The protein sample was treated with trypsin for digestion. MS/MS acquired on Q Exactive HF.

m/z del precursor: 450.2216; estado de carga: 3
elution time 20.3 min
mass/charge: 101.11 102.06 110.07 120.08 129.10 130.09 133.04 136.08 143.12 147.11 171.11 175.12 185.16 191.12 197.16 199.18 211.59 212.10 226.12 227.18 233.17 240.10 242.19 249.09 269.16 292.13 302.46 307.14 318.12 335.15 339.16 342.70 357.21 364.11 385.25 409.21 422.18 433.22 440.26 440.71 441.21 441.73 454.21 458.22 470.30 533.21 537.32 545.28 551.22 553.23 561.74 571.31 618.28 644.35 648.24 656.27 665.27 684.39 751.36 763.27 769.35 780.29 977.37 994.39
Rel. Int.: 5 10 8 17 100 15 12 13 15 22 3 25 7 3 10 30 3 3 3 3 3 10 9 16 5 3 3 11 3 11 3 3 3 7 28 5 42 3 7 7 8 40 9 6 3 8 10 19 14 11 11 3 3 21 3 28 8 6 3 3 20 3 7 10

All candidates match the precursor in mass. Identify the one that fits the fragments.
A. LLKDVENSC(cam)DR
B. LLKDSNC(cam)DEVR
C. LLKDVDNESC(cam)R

The answer is C, LLKDVDNESC(cam)R.

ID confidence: 0.99
Assigned peaks:
422.18 → y3
199.18 → a2
175.12 → y1
551.22 → y4
133.04 → immonium C(cam)
335.15 → y2
561.74 → y9++
553.23 → y9-NH3++
994.39 → y8
102.06 → immonium E
533.21 → y4-H2O
665.27 → y5
977.37 → y8-NH3
458.22 → KDVD internal
684.39 → b6
101.11 → immonium K
357.21 → LKD internal
318.12 → y2-NH3
780.29 → y6
648.24 → y5-NH3
211.59 → y3++
227.18 → b2
763.27 → y6-NH3
618.28 → y10++
470.30 → b4
342.70 → b6++